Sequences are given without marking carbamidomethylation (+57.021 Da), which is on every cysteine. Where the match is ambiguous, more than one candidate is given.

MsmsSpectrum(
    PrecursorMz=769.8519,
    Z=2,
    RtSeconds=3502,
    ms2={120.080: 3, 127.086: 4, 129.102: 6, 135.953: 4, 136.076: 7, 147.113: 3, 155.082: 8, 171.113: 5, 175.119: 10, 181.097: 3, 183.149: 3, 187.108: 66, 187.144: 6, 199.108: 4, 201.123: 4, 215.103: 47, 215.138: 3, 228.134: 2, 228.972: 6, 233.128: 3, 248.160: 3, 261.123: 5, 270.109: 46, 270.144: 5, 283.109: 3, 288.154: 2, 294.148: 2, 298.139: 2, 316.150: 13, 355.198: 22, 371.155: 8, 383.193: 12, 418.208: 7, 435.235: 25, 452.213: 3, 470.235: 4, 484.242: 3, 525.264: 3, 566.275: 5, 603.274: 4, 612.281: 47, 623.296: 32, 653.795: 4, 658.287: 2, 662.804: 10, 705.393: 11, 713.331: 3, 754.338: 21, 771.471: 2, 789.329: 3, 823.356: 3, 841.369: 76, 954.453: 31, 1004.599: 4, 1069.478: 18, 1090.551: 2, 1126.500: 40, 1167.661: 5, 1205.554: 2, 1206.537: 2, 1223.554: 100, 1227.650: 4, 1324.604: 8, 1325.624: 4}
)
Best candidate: DVTPGDISMGMPYR (0.99)
Modified residues: none
Calculated monoisotopic mass: 1537.6905 Da
Precursor mass error: -0.8 ppm
Share of listed intensity explained: 88%
Bond coverage: 11 of 13
Interpreted peaks: internal-PG-CO = 127.086 | Imm-Y = 136.076 | internal-PG = 155.082 | internal-TP-CO = 171.113 | y1 = 175.119 | internal-TP-H2O = 181.097 | a2 = 187.108 | internal-TP = 199.108 | internal-VT = 201.123 | b2 = 215.103 | internal-PY-CO = 233.128 | internal-PY = 261.123 | internal-PGD = 270.109 | a3 = 288.154 | b3-H2O = 298.139 | b3 = 316.150 | internal-VTPG = 355.198 | internal-TPGD = 371.155 | internal-PGDI = 383.193 | y3-NH3 = 418.208 | y3 = 435.235 | b5-H2O = 452.213 | y4 = 566.275 | y11-H2O++ = 603.274 | y11++ = 612.281 | y5 = 623.296 | y12-H2O++ = 653.795 | y12++ = 662.804 | y6 = 754.338 | y7-H2O = 823.356 | y7 = 841.369 | y8 = 954.453 | y9 = 1069.478 | y10 = 1126.500 | y11-H2O = 1205.554 | y11-NH3 = 1206.537 | y11 = 1223.554 | y12 = 1324.604

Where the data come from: Digestion protease: trypsin. The instrument in this experiment was Orbitrap Exploris 480; ions were fragmented by HCD.